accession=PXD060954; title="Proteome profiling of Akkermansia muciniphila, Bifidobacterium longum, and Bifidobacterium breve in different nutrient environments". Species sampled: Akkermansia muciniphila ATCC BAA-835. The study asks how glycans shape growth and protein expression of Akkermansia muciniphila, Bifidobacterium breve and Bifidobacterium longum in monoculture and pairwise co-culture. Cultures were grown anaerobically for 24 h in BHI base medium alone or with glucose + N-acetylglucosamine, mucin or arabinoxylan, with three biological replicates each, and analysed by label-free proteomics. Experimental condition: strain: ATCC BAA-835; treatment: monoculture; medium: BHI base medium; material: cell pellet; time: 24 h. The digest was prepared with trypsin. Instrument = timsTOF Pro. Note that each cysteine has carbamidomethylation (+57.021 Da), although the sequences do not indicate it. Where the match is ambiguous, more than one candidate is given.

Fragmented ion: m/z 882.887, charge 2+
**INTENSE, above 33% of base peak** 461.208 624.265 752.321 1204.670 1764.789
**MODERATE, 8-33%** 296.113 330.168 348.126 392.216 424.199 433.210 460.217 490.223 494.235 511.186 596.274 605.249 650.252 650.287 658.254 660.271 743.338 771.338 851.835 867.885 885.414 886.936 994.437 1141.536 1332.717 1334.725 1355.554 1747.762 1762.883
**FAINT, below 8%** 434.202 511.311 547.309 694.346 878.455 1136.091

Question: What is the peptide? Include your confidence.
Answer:
1) MTDIYFIEFDEEGR (almost certain, 99%)

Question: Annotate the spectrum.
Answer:
m/z 1764.789: precursor
m/z 624.265: b5
m/z 752.321: y6
m/z 461.208: b4
m/z 994.437: y8
m/z 605.249: y5
m/z 596.274: a5
m/z 330.168: internal-TDI
m/z 771.338: b6
m/z 490.223: y4
m/z 433.210: a4
m/z 348.126: b3
m/z 743.338: a6
m/z 1141.536: y9

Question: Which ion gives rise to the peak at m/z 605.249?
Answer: m/z 605.249: y5, the last 5 residues (DEEGR), charge 1+.

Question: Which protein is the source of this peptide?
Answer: Prepilin-type N-terminal cleavage/methylation domain-containing protein (Amuc_1523, B2ULF7), residues 176 to 189.

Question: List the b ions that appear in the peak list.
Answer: b3, b4, b5 and b6.